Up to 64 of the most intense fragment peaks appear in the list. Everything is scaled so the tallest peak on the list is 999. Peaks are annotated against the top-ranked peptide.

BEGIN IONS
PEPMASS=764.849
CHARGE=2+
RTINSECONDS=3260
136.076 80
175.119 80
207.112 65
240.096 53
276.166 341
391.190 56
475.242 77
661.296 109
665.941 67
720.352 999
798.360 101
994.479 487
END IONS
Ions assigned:
y1 175.119
y3 475.242
y5 661.296
y6 798.360
y8 994.479
a2 207.112
imm Y 136.076
Sequence: YANGEPVHADWNR, probability 90%
PTMs: none
Chemical formula: C67H93N21O21
Monoisotopic mass: 1527.6855 Da
Bond coverage: 5 of 12
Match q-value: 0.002
Protein: Aminotransferase class I/classII large domain-containing protein (CHLRE_17g734200v5, A8IW39)
Protein's organism: Chlamydomonas reinhardtii
Residues whose order the peaks leave open: Y1-E5, P6-V7, A9-D10, W11-N12

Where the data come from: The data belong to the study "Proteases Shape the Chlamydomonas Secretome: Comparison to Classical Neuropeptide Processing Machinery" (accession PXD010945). This sample is of Chlamydomonas reinhardtii origin. Sample details: material: soluble secretome of mating gametes; extract: SDS-PAGE gel slice, tryptic digest. Protein cleavage by trypsin. Spectra were acquired on Orbitrap Fusion.